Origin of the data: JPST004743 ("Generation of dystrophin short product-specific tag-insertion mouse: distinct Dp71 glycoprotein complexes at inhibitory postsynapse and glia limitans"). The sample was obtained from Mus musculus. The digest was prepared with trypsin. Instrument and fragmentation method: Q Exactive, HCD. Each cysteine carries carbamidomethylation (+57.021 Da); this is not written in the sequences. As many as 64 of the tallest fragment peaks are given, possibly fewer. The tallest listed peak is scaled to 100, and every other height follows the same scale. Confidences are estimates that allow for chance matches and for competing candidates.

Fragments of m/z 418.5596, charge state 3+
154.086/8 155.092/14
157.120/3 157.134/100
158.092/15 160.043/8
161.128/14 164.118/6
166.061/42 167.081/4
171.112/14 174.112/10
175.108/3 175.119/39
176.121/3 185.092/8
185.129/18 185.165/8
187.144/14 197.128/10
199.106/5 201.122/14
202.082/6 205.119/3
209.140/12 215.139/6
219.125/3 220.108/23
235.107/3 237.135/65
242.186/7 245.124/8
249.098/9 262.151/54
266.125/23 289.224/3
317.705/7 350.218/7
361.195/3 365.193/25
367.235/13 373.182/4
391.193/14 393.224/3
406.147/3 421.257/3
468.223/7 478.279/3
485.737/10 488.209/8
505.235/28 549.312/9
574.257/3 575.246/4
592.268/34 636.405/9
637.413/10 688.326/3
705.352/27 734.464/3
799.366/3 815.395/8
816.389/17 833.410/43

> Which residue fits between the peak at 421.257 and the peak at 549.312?
The spacing of 128.055 matches glutamine (Q), whose residue mass is 128.059.

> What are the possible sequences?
{"ALVHQLSNESR": "confident, 99%"}

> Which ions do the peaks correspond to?
a2 at 157.134, y1-NH3 at 158.092, y1 at 175.119, y1 iso1 at 176.121, b2 at 185.129, LS internal at 201.122, SN internal at 202.082, VH-CO internal at 209.140, VH internal at 237.135, y2-NH3 at 245.124, y2 at 262.151, HQ internal at 266.125, LVH internal at 350.218, VHQ internal at 365.193, y3-H2O at 373.182, y3 at 391.193, b4 at 421.257, LVHQ internal at 478.279, y8^2+ at 485.737, y4-NH3 at 488.209, y4 at 505.235, b5 at 549.312, y5-H2O at 574.257, y5-NH3 at 575.246, y5 at 592.268, y6-NH3 at 688.326, y6 at 705.352, y7-H2O at 815.395, y7-NH3 at 816.389, y7 at 833.410